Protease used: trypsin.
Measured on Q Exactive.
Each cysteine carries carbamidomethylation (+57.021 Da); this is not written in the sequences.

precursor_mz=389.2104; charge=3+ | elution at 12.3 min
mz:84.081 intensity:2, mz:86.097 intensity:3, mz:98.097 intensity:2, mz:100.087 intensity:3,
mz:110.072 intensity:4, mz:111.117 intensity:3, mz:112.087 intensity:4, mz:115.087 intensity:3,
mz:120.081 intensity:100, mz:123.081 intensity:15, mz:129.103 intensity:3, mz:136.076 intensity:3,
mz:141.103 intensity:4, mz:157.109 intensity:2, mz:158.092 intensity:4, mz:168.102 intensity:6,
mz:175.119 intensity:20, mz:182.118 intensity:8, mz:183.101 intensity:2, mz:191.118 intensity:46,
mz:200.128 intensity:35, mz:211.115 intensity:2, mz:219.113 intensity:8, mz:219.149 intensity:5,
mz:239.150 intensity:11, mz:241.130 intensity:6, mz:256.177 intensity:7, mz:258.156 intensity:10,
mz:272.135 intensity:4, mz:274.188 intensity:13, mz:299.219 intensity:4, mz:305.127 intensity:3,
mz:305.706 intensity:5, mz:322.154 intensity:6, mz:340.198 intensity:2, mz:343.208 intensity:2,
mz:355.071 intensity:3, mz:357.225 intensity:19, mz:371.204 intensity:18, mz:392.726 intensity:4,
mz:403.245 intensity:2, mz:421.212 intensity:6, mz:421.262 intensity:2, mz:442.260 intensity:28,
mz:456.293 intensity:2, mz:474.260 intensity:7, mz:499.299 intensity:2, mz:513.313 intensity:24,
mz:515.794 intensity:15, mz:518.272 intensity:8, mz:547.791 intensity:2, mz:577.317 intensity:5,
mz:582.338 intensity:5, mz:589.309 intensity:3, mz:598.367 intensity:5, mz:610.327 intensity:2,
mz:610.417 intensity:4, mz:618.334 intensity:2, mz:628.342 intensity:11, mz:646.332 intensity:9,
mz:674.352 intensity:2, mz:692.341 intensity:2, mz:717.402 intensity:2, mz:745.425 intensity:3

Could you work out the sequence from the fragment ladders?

With a charge of 3+, the precursor at m/z 389.2104 amounts to 1164.609 Da as a neutral molecule.

y ions read from the C-terminal end; the starting point is water plus a proton (19.018):
y1 175.119: +156.101 = R
y2 322.154: +147.035 = M(+15.99)
y 577.317: +255.163 = a gap consistent with R + V
y 692.341: +115.024 = tentatively D
Interval from the last y ion to the full peptide (MH+): 473.28 = a gap of unknown composition

b-ion ladder, read starting at the N-terminus, from a single proton (1.007):
b2 219.113: +218.106 = a gap consistent with A + F
b 589.309: +370.196 = a gap of unknown composition
b 646.332: +57.023 = G

Across the two ladders, b 219.113 to the complement of y 692.341: 255.17 = a gap consistent with R + V
Across the two ladders, b 646.332 to the complement of y 322.154: 198.14 = tentatively V + V

From these steps alone: [218.106 Da][255.17 Da][115.024 Da]G[198.14 Da]M[+15.9949]R.

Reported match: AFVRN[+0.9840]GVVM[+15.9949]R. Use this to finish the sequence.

AF weighs 218.106, for the gap of 218.106.
VR weighs 255.170, for the gap of 255.17.
N[+0.9840] weighs 115.027, for the gap of 115.024.
VV weighs 198.137, for the gap of 198.14.
Calculated mass 1164.607 Da; observed 1164.609 Da.

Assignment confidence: 0.99
Fragment assignments: 120.081 [imm. F]; 191.118 [a2]; 442.260 [y8-64^2]; 513.313 [y5-64]; 175.119 [y1]; 357.225 [y3-64]; 371.204 [internal-VRN[+0.9840]]; 515.794 [y9-64^2]; 628.342 [y6-64]; 258.156 [y2-64]; 646.332 [b6]; 518.272 [internal-FVRN[+0.9840]]; 219.113 [b2]; 474.260 [y8^2]; 322.154 [y2]; 577.317 [y5]; 158.092 [y1-17]; 112.087 [imm. R-17]; 305.127 [y2-17]; 589.309 [b5]; 157.109 [y1-18]; 618.334 [a6]; 547.791 [y9^2]; 692.341 [y6]; 211.115 [y3^2]; 403.245 [internal-FVR]; 456.293 [y4-64]